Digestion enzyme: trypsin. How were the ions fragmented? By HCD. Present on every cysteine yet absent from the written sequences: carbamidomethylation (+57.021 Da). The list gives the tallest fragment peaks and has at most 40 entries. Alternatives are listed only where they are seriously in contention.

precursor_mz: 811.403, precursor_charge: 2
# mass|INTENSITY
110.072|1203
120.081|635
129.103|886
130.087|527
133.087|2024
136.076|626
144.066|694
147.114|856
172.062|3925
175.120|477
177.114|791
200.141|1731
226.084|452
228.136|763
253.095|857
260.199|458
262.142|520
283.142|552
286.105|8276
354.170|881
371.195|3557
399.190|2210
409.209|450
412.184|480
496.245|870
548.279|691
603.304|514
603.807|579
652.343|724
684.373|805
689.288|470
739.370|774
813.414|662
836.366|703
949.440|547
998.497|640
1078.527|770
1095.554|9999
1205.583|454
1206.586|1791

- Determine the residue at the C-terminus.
  K = lysine.

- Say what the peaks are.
  - y1 +K, 147.11
- y2 +L, 260.20
- y5 +YNF, 684.37
- y6 +E, 813.41
- y8 +GQ, 998.50
- y9 +P, 1095.55
- y9^2, 548.28
- b1 +[Acetyl]-E, 172.06
- b2 +N, 286.11
- b3 +I, 399.19
- y1-H2O, 129.10
- y1-NH3, 130.09
- y9-NH3, 1078.53
- y10-NH3, 1206.59
- y10-H2O^2, 603.30
- a1, 144.07
- a3, 371.20
- NI-CO internal, 200.14
- NI internal, 228.14
- QPG internal, 283.14
- PGQE internal, 412.18
- PGQEYN internal, 689.29
- imm(F), 120.08
- imm(Y), 136.08
- y10-H2O^2 isotope, 603.81

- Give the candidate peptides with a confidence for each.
  [Acetyl]-ENIQPGQEYNFLK
Reliability: 0.99

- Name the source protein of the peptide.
  Tolloid-like protein 1 (TLL1, O43897), residues 266 to 278; number of other genes with the same peptide: 2.

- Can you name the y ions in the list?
  y1, y2, y5, y6, y8 and y9.

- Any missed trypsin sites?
  No.